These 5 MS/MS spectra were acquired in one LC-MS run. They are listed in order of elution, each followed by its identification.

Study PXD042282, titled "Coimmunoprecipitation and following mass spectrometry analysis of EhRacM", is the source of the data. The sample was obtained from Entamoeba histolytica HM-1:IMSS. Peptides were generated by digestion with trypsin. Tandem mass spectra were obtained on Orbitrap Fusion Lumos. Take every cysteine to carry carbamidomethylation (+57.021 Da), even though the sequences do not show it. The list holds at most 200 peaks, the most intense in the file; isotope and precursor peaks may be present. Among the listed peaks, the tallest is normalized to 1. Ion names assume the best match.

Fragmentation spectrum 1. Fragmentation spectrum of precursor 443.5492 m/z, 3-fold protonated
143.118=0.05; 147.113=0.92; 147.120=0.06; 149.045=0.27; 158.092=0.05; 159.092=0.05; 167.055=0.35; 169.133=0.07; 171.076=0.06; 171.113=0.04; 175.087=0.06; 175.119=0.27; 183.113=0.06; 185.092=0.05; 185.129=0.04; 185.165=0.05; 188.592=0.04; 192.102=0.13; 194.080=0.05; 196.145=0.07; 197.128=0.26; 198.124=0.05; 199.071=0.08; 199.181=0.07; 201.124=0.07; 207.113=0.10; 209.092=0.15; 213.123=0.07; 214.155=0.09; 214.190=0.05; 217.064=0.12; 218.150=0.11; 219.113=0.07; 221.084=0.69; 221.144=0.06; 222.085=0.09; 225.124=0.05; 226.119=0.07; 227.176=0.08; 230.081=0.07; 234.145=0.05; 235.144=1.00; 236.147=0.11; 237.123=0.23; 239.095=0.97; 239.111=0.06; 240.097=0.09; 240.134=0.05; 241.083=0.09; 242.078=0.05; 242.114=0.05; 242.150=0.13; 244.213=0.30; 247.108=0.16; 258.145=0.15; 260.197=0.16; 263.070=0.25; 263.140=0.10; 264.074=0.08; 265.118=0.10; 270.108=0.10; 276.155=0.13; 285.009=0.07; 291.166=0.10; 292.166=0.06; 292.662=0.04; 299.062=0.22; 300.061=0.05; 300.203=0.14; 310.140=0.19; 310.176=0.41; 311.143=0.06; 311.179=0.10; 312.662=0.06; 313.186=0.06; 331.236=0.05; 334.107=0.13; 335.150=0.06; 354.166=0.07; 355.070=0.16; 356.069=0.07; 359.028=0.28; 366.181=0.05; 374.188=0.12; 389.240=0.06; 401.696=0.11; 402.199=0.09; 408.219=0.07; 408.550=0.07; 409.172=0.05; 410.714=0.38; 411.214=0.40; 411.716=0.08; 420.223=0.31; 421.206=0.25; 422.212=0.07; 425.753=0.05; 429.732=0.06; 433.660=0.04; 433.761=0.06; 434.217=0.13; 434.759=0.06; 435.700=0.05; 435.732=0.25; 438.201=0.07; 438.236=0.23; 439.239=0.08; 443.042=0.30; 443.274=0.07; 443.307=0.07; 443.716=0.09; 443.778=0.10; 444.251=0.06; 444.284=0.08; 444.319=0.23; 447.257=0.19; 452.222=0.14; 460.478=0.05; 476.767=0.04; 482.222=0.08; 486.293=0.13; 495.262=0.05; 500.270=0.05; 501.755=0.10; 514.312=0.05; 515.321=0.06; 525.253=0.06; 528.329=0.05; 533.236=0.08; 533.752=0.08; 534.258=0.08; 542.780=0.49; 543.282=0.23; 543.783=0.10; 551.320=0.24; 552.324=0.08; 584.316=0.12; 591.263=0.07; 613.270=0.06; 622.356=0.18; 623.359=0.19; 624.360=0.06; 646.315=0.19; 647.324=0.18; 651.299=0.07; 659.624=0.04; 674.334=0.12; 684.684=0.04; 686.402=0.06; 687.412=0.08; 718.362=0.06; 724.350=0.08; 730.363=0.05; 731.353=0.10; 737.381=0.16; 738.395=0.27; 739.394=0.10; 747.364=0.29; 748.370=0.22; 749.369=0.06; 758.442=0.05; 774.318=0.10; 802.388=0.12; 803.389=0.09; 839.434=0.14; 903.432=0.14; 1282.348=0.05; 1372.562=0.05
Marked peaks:
147.113  y1 +K
234.145  y2 +S
291.166  y3 +G
447.257  y5 +GV
584.316  y6 +H
292.662  y6^2+
731.353  y7 +M(ox)
366.181  y7^2+
802.388  y8 +A
401.696  y8^2+
903.432  y9 +T
452.222  y9^2+
533.752  y10^2+ +Y
263.140  b2 +YV
738.395  y8-64
839.434  y9-64
420.223  y9-64^2+
501.755  y10-64^2+
235.144  a2
236.147  a2 13C
402.199  y8^2+ 13C
534.258  y10^2+ 13C
739.394  y8-64 13C
803.389  y8 13C
Shortlist:
* YVYTAM(ox)HGVGSK: 0.99
Apparently also in the isolation window: M(ox)DAIQYK, 2+, precursor 442.71. Ions: b2 263.070, y2 310.176, b3 334.107, y3 438.236, y4 551.320, y5 622.356, y6 737.381

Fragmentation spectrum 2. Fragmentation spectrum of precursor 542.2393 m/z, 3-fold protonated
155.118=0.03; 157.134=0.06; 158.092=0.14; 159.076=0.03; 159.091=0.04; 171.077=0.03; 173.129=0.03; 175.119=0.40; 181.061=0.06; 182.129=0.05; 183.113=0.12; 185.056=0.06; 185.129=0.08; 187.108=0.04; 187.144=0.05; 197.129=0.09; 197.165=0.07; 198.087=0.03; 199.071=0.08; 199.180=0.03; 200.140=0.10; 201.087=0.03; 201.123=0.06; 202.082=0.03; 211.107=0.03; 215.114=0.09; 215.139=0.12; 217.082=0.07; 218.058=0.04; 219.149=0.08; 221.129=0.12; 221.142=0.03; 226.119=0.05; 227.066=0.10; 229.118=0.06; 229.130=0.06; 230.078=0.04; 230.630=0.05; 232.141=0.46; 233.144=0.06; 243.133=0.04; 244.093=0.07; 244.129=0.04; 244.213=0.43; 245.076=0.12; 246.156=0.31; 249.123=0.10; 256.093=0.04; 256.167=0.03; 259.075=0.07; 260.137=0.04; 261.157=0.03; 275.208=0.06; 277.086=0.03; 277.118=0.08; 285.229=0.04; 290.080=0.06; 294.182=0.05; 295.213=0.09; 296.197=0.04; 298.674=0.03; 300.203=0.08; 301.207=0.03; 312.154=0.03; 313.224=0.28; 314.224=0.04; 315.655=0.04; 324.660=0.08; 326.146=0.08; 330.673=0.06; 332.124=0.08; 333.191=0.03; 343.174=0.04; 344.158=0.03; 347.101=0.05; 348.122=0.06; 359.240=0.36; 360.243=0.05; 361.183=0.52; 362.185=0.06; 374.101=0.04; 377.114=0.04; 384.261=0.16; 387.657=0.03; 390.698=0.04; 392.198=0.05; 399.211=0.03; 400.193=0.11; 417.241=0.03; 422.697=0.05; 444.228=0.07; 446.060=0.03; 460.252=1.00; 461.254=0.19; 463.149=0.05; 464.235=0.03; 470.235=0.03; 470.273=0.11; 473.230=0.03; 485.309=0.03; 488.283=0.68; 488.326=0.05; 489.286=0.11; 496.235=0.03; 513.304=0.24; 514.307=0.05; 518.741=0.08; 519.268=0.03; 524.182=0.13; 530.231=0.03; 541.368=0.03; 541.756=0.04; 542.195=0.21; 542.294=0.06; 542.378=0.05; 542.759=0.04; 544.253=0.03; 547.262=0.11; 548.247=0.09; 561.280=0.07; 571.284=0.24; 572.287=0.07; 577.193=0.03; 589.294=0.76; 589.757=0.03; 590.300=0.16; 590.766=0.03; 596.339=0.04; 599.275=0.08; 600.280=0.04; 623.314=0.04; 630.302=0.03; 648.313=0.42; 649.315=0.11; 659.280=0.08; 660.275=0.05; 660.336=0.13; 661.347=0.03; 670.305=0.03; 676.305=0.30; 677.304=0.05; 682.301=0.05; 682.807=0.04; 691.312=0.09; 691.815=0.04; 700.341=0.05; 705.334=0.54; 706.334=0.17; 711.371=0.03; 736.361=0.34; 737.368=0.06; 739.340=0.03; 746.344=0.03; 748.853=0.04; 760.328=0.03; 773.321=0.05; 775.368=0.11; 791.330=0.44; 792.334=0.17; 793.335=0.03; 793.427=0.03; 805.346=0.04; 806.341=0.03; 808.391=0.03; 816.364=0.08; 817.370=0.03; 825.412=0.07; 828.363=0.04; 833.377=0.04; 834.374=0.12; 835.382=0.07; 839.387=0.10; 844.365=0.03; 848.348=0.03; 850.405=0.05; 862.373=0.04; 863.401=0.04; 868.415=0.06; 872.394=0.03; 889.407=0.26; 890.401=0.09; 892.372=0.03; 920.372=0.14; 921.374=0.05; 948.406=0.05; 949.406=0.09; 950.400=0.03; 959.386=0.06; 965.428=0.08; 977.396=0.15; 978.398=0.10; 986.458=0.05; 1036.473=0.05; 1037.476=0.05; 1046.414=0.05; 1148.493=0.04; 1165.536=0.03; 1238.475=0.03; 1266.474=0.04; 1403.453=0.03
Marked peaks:
175.119  y1 +R
246.156  y2 +A
359.240  y3 +I
488.283  y4 +E
648.313  y5 +C
324.660  y5^2+
705.334  y6 +G
834.374  y7 +E
949.406  y8 +D
691.312  y11^2+ +RFE
244.093  b2 +DQ
400.193  b3 +R
547.262  b4 +F
676.305  b5 +E
791.330  b6 +D
920.372  b7 +E
977.396  b8 +G
1266.474  b10 +CE
158.092  y1-17
229.130  y2-17
470.273  y4-18
630.302  y5-18
315.655  y5-18^2+
816.364  y7-18
682.301  y11-18^2+
227.066  b2-17
530.231  b4-17
659.280  b5-17
773.321  b6-18
387.657  b6-17^2+
959.386  b8-18
519.268  a4
1238.475  a10
347.101  internal EGC
548.247  internal RFED
561.280  internal QRFE
360.243  y3 13C
489.286  y4 13C
649.315  y5 13C
677.304  b5 13C
682.807  y11-18^2+ 13C
691.815  y11^2+ 13C
706.334  y6 13C
792.334  b6 13C
793.335  b6 13C2
817.370  y7-18 13C
835.382  y7 13C
921.374  b7 13C
978.398  b8 13C
Shortlist:
* DQRFEDEGCEIAR: 0.99
Apparently also in the isolation window: KAIAEM(ox)DNFEVEGR, 3+, precursor 542.26. Ions: b2 200.140, y2 232.141, b3 313.224, y3 361.183, b4 384.261, y4 460.252, b5 513.304, y5 589.294, b6 660.336, y6 736.361, b7 775.368, y7 850.405, b8 889.407, y8 965.428, b9 1036.473

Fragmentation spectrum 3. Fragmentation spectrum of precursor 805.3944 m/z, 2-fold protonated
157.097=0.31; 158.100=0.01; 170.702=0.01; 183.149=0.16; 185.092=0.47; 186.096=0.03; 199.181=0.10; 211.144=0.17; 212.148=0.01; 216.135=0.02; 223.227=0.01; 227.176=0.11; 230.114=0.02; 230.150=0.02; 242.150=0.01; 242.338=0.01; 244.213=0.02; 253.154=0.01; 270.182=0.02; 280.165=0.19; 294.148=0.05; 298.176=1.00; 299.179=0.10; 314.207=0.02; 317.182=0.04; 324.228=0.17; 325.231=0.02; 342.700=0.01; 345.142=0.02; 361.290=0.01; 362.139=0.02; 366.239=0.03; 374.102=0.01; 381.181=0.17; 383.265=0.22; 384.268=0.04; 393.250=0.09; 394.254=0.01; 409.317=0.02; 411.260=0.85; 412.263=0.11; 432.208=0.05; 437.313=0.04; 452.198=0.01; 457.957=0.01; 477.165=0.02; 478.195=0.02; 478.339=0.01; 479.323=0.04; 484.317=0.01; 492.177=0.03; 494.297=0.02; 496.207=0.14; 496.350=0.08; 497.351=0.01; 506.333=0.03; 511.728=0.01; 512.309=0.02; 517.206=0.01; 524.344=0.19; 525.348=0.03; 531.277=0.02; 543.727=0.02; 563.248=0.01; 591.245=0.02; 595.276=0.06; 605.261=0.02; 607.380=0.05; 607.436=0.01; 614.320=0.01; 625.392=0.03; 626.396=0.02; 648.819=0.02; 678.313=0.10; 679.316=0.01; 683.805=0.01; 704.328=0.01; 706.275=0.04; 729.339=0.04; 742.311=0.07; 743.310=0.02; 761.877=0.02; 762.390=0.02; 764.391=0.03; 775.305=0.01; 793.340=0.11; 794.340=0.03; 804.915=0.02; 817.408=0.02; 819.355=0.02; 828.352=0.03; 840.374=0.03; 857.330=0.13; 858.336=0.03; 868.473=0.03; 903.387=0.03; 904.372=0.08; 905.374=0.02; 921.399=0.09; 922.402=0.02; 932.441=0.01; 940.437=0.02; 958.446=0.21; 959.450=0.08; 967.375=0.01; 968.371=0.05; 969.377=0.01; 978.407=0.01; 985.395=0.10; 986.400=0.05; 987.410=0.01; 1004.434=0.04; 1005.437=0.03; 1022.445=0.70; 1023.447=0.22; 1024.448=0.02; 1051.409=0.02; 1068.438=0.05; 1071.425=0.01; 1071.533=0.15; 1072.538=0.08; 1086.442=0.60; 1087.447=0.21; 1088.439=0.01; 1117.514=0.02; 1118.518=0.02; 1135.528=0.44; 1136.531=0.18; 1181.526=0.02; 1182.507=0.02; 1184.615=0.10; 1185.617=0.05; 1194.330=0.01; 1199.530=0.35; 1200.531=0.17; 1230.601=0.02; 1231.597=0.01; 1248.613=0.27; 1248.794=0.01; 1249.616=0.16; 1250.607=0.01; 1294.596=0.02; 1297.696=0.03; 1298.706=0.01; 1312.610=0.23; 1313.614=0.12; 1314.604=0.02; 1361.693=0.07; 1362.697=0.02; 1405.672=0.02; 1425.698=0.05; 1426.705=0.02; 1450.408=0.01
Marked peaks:
294.148  y2 +M(ox)K
381.181  y3 +S
496.207  y4 +D
595.276  y5 +V
742.311  y6 +M(ox)
857.330  y7 +D
985.395  y8 +Q
1086.442  y9 +T
543.727  y9^2+
1199.530  y10 +I
1312.610  y11 +L
1425.698  y12 +I
761.877  y13^2+ +P
185.092  b2 +SP
298.176  b3 +I
411.260  b4 +L
524.344  b5 +I
625.392  b6 +T
868.473  b8 +QD
230.150  y2-64
317.182  y3-64
432.208  y4-64
478.195  y4-18
531.277  y5-64
678.313  y6-64
793.340  y7-64
921.399  y8-64
968.371  y8-17
1022.445  y9-64
1068.438  y9-18
511.728  y9-64^2+
1135.528  y10-64
1181.526  y10-18
1182.507  y10-17
1248.613  y11-64
1294.596  y11-18
1361.693  y12-64
280.165  b3-18
393.250  b4-18
506.333  b5-18
607.380  b6-18
157.097  a2
270.182  a3
383.265  a4
496.350  a5
183.149  internal PI-28
199.181  internal IL-28
211.144  internal PI
227.176  internal IL
230.114  internal TQ
324.228  internal PIL
345.142  internal TQD
362.139  internal DM(ox)V
437.313  internal PILI
477.165  internal DM(ox)VD
492.177  internal TQDM(ox)
158.100  a2 13C
186.096  b2 13C
212.148  internal PI 13C
299.179  b3 13C
325.231  internal PIL 13C
384.268  a4 13C
394.254  b4-18 13C
412.263  b4 13C
497.351  a5 13C
525.348  b5 13C
626.396  b6 13C
679.316  y6-64 13C
743.310  y6 13C
794.340  y7-64 13C
858.336  y7 13C
922.402  y8-64 13C
969.377  y8-17 13C
986.400  y8 13C
987.410  y8 13C2
1023.447  y9-64 13C
1024.448  y9-64 13C2
1087.447  y9 13C
1136.531  y10-64 13C
1200.531  y10 13C
1249.616  y11-64 13C
1313.614  y11 13C
1362.697  y12-64 13C
1426.705  y12 13C
Shortlist:
* SPILITQDM(ox)VDSM(ox)K: 0.99

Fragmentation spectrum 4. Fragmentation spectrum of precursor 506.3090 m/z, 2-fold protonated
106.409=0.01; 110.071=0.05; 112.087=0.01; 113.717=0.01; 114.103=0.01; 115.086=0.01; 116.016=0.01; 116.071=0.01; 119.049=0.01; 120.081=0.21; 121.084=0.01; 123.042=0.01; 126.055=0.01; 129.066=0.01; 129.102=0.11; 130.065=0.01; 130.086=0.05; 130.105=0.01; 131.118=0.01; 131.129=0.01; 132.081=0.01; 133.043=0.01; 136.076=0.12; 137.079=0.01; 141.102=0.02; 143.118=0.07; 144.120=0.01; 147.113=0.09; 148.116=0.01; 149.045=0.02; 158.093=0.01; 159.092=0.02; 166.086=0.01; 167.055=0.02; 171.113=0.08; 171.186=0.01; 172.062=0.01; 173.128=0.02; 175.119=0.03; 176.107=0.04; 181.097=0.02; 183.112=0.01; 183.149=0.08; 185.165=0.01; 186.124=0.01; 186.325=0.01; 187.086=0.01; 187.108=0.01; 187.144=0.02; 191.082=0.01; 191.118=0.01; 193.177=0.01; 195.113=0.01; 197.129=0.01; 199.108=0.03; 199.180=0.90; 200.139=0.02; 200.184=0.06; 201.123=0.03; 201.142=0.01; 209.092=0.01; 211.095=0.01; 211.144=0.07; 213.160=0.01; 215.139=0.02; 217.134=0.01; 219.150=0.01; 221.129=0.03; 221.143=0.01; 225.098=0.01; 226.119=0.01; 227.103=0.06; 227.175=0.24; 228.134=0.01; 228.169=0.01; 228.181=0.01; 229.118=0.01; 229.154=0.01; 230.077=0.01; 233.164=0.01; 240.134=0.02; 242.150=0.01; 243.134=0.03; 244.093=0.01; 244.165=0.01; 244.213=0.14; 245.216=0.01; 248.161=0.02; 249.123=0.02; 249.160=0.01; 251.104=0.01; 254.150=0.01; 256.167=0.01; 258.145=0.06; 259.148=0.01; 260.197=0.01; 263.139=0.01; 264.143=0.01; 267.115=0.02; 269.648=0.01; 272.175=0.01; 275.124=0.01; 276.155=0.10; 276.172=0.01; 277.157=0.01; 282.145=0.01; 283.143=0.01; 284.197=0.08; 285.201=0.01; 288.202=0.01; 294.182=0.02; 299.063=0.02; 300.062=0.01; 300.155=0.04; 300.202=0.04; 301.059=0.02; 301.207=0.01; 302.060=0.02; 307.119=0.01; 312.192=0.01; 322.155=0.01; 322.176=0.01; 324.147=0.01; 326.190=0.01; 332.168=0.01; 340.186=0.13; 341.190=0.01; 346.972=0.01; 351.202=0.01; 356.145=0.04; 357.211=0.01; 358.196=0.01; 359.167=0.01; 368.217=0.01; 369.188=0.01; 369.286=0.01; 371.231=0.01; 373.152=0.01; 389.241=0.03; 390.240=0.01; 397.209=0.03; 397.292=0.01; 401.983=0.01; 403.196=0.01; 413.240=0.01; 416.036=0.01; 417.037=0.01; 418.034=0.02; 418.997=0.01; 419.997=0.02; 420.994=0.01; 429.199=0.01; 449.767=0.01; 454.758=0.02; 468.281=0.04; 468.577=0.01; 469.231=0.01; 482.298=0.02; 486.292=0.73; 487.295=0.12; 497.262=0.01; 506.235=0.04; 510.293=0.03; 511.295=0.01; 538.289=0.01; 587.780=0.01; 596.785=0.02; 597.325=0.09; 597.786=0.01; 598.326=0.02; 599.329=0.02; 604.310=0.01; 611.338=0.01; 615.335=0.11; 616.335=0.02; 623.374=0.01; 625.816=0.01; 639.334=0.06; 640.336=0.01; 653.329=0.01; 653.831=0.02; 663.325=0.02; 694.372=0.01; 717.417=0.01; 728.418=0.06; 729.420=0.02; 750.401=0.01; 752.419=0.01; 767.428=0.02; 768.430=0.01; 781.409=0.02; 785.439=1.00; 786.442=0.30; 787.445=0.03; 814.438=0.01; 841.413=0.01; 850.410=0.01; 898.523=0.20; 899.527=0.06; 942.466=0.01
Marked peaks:
147.113  y1 +K
276.155  y2 +E
389.241  y3 +L
486.292  y4 +P
615.335  y5 +E
728.418  y6 +L
785.439  y7 +G
898.523  y8 +L
449.767  y8^2+
227.175  b2 +LL
284.197  b3 +G
623.374  b6 +LEP
129.102  y1-18
130.086  y1-17
258.145  y2-18
371.231  y3-18
468.281  y4-18
597.325  y5-18
767.428  y7-18
199.180  a2
143.118  internal LG-28
171.113  internal LG
183.149  internal PL-28
199.108  internal EP-28
209.092  internal EP-18
211.144  internal PL
215.139  internal LE-28
227.103  internal EP
243.134  internal LE
282.145  internal GLE-18
300.155  internal GLE
322.176  internal LEP-18
340.186  internal LEP
397.209  internal GLEP
413.240  internal LGLE
469.231  internal EPLE
130.105  y1-18 13C
144.120  internal LG-28 13C
148.116  y1 13C
200.184  a2 13C
228.181  b2 13C
259.148  y2-18 13C
277.157  y2 13C
285.201  b3 13C
341.190  internal LEP 13C
487.295  y4 13C
598.326  y5-18 13C
616.335  y5 13C
729.420  y6 13C
768.430  y7-18 13C
786.442  y7 13C
787.445  y7 13C2
899.527  y8 13C
Shortlist:
* LLGLEPLEK: 0.99

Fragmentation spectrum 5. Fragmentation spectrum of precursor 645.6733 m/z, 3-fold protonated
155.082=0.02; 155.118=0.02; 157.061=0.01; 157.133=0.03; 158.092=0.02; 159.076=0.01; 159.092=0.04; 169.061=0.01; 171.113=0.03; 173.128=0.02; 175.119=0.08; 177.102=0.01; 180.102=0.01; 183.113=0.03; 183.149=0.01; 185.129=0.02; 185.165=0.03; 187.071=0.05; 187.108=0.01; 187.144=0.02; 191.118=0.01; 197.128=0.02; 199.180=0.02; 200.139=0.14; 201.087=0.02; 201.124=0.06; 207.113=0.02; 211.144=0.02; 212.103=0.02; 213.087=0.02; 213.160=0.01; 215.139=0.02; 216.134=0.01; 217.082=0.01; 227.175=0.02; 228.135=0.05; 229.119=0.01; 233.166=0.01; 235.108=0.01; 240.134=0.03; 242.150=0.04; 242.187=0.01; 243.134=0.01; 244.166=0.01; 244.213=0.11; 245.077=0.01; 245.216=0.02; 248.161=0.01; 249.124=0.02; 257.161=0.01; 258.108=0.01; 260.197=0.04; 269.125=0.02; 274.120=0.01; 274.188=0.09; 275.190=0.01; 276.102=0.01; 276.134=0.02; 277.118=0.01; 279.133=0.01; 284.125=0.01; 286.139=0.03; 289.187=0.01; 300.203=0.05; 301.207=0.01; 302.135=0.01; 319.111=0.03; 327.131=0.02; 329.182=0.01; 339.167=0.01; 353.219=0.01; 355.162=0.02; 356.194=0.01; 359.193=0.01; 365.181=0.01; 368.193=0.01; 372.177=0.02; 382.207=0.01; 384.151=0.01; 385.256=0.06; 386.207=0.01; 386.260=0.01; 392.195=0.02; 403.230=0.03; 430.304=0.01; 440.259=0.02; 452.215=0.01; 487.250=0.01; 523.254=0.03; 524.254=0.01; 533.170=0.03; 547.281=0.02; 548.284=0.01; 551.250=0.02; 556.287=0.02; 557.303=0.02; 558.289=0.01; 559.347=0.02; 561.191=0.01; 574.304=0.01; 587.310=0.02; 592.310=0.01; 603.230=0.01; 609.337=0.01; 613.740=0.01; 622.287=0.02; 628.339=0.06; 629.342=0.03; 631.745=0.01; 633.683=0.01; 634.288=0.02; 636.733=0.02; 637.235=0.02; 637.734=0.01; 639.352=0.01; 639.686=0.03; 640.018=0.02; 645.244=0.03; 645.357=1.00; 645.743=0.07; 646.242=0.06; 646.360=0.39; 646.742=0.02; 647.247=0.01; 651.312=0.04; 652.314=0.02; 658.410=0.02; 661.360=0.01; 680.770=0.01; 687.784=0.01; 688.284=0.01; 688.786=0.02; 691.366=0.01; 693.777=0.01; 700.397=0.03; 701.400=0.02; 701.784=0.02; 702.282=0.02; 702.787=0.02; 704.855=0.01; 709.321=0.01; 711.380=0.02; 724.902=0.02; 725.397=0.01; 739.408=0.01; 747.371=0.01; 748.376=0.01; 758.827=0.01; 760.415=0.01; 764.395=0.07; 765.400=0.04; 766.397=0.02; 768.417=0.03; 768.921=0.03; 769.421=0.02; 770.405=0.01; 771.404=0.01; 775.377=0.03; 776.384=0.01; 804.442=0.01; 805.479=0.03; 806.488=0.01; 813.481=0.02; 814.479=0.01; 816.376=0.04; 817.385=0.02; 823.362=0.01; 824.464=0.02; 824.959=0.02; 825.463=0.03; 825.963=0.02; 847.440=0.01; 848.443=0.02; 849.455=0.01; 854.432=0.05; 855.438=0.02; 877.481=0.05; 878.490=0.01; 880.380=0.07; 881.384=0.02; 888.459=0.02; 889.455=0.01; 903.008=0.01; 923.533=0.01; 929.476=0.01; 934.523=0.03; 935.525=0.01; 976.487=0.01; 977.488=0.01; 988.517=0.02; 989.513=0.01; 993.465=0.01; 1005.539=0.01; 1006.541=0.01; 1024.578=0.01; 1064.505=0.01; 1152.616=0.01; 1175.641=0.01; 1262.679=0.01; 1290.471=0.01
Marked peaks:
248.161  y2 +TK
523.254  y4 +M(ox)Q
651.312  y5 +Q
764.395  y6 +L
877.481  y7 +I
1005.539  y8 +Q
1152.616  y9 +F
854.432  y15^2+
228.135  b2 +NI
609.337  b6
359.193  y3-17
180.102  y3-17^2+
587.310  y5-64
634.288  y5-17
700.397  y6-64
747.371  y6-17
813.481  y7-64
988.517  y8-17
1175.641  y10-64
1262.679  y11-64
711.380  y12-18^2+
592.310  b6-17
200.139  a2
524.254  y4 13C
652.314  y5 13C
701.400  y6-64 13C
765.400  y6 13C
766.397  y6 13C2
814.479  y7-64 13C
878.490  y7 13C
989.513  y8-17 13C
1006.541  y8 13C
Shortlist:
* NINGPLSSFQILQM(ox)QTK: 0.90